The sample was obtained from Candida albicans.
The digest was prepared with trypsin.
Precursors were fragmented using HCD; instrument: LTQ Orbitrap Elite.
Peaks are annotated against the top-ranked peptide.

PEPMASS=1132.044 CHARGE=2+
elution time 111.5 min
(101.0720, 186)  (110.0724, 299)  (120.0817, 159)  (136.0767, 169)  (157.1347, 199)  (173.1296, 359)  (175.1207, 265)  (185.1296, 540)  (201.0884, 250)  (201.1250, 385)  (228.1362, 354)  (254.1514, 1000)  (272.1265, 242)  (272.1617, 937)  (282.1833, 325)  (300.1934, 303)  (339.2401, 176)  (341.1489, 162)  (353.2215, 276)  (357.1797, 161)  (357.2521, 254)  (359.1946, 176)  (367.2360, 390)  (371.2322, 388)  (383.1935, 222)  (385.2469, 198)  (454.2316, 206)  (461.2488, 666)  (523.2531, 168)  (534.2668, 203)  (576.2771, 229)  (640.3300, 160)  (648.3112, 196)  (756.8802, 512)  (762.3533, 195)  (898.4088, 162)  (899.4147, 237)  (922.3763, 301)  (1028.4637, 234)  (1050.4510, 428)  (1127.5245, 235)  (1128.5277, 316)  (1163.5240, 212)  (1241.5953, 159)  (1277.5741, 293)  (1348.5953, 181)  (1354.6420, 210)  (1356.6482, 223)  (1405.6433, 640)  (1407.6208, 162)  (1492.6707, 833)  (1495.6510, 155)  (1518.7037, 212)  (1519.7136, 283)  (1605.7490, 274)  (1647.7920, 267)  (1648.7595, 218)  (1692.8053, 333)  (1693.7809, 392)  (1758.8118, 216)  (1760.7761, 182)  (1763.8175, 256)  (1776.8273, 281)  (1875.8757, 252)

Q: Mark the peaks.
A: 175.12: y1 +R; 461.25: y4 +NAT; 576.28: y5 +D; 762.35: y6 +W; 922.38: y7 +C[+57.0215]; 1050.45: y8 +Q; 1163.52: y9 +I; 1277.57: y10 +N; 1348.60: y11 +A; 1405.64: y12 +G; 1492.67: y13 +S; 1605.75: y14 +L; 1692.81: y15 +S; 1763.82: y16 +A; 300.19: b3 +VSI; 371.23: b4 +A; 1875.88: y17-NH3; 282.18: b3-H2O; 353.22: b4-H2O; 640.33: b7-H2O; 254.15: int SIA-H2O; 272.13: int AEA; 272.16: int SIA; 359.19: int ASLS; 101.07: immonium Q

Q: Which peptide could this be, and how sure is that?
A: VSIAEASLSGANIQC[+57.0215]WDNATR
Certainty: 0.99
Could also be: nothing close

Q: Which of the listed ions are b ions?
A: b3 and b4.

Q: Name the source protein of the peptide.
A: Multidrug resistance protein CDR2 (CDR2, P78595), residues 309 to 329 (not unique: other genes encoding it, 1).